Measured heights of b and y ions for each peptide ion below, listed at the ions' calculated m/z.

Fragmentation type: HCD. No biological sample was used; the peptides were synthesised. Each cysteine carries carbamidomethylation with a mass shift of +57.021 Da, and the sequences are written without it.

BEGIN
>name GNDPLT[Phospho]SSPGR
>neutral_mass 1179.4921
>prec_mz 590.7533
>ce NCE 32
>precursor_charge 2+
# mz	RA	annotation
447.708	100	y8++
503.257	52	y5
329.193	37	y3
416.225	37	y4
175.119	35	y1
894.408	29	y8
172.072	28	b2
287.099	24	b3
505.221	15	y9++
684.271	13	y6
384.151	7	b4
END

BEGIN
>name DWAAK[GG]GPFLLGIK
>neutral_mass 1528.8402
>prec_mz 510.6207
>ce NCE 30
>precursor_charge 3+
# mz	RA	annotation
844.529	100	y8
302.114	54	b2
543.837	52	y9++
614.874	36	y11++
787.508	34	y7
543.386	27	y5
430.302	24	y4
579.356	24	y10++
317.218	21	y3
394.257	21	y7++
690.455	21	y6
147.113	17	y1
373.151	17	b3
1086.667	5	y9
444.188	4	b4
422.768	3	y8++
END

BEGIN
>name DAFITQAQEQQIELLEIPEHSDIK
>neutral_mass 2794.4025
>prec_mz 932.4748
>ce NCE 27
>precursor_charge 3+
# mz	RA	annotation
334.140	100	b3
1175.100	87	y20++
825.410	86	y7
1060.547	47	y18++
447.224	24	b4
1067.537	23	y9
1124.576	22	y19++
938.494	21	y8
1025.029	19	y17++
1180.621	17	y10
187.071	15	b2
260.197	15	y2
1231.642	15	y21++
548.271	14	b5
1422.747	13	y12
960.999	12	y16++
747.367	10	b7
1293.705	10	y11
599.315	7	y5
1167.584	7	b20++
896.478	6	y15++
413.209	5	y7++
676.330	5	b6
462.256	4	y4
875.426	4	b8
1535.832	4	y13
147.113	3	y1
375.224	3	y3
469.751	3	y8++
768.419	3	y13++
1004.468	3	b9
647.356	2	y11++
711.877	2	y12++
832.449	2	y14++
1132.527	2	b10
1260.585	2	b11
1305.177	2	y22++
1663.890	2	y14
1791.949	2	y15
1373.670	1	b12
END

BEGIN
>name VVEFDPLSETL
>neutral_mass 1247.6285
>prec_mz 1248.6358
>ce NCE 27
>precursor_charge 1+
# mz	RA	annotation
659.361	100	y6
590.282	25	b5
800.419	23	b7
1016.494	18	b9
887.451	14	b8
774.388	11	y7
1117.541	11	b10
328.187	9	b3
687.335	7	b6
199.144	5	b2
449.224	3	y4
475.255	3	b4
921.456	3	y8
1050.499	3	y9
233.150	2	y2
END

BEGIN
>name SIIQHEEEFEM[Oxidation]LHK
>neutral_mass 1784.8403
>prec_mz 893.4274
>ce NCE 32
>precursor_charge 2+
# mz	RA	annotation
201.123	100	b2
284.172	74	y2
672.798	57	y10++
1344.589	41	y10
314.207	39	b3
1207.530	35	y9
579.325	29	b5
1078.487	28	y8
708.367	27	b6
1242.564	25	b10
820.402	24	y6
966.453	24	b8
793.369	23	y12++
837.410	20	b7
397.256	19	y3
544.291	18	y4
949.445	17	y7
1389.599	17	b11
1113.521	15	b9
1502.683	14	b12
147.113	10	y1
442.266	8	b4
1472.647	8	y11
695.303	7	b11++
736.827	7	y11++
621.786	6	b10++
849.911	4	y13++
END

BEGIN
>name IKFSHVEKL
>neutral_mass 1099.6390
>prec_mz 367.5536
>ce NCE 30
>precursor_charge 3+
# mz	RA	annotation
494.285	100	y8++
430.237	77	y7++
260.197	65	y2
313.187	57	y5++
712.399	49	y6
356.703	44	y6++
859.467	41	y7
132.102	38	y1
389.239	34	y3
488.308	33	y4
625.367	28	y5
485.279	17	b8++
421.232	16	b7++
242.186	14	b2
841.457	9	b7
613.346	8	b5
END

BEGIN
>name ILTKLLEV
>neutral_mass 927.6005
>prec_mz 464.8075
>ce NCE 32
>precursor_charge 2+
# mz	RA	annotation
702.440	100	y6
456.318	77	b4
118.086	56	y1
227.175	55	b2
569.402	38	b5
815.524	33	y7
601.392	16	y5
682.486	13	b6
247.129	11	y2
811.529	11	b7
473.297	7	y4
328.223	5	b3
360.213	5	y3
END

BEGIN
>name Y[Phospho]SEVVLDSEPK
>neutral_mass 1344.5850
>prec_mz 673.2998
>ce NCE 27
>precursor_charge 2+
# mz	RA	annotation
787.420	100	y7
688.351	78	y6
331.069	55	b2
886.488	40	y8
559.180	31	b4
575.267	31	y5
460.112	22	b3
244.166	21	y2
1015.531	16	y9
658.248	15	b5
460.240	14	y4
1102.563	5	y10
771.332	4	b6
147.113	3	y1
373.208	2	y3
394.213	1	y7++
END